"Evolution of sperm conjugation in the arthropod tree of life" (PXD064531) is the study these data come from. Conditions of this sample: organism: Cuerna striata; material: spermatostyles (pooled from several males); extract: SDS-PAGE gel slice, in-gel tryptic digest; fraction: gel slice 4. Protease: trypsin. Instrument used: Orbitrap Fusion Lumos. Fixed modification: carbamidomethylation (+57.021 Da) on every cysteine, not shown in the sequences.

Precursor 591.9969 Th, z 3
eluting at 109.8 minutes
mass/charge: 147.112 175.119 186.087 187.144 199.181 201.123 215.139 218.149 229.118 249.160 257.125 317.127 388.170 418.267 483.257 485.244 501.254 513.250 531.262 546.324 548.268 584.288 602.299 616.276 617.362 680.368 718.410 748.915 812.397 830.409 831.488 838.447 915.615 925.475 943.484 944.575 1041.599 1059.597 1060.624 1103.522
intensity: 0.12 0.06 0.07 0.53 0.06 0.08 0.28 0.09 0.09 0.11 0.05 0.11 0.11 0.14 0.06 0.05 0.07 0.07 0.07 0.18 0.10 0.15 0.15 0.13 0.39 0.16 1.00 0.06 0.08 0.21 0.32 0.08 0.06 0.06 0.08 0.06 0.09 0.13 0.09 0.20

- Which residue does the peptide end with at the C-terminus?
  It is lysine (K).

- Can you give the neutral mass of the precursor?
  In daltons, 1772.969, from (m/z − 1.00728) × 3.

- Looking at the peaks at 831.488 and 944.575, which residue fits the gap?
  Between the peaks lies a gap of 113.087, matching leucine or isoleucine (L/I), for which the residue mass is 113.084.

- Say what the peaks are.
  147.112 y1 | 218.149 y2 | 418.267 y4 | 546.324 y5 | 617.362 y6 | 718.410 y7 | 831.488 y8 | 944.575 y9 | 1059.597 y10 | 215.139 b2 | 531.262 b5 | 602.299 b6 | 830.409 b8 | 943.484 b9 | 201.123 y2-NH3 | 1041.599 y10-H2O | 513.250 b5-H2O | 584.288 b6-H2O | 812.397 b8-H2O | 925.475 b9-H2O | 187.144 a2 | 186.087 internal GQ | 229.118 internal LD | 257.125 internal GQA | 317.127 internal MGQ

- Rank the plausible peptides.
  TIMGQALDLLTAQSIAK (99%)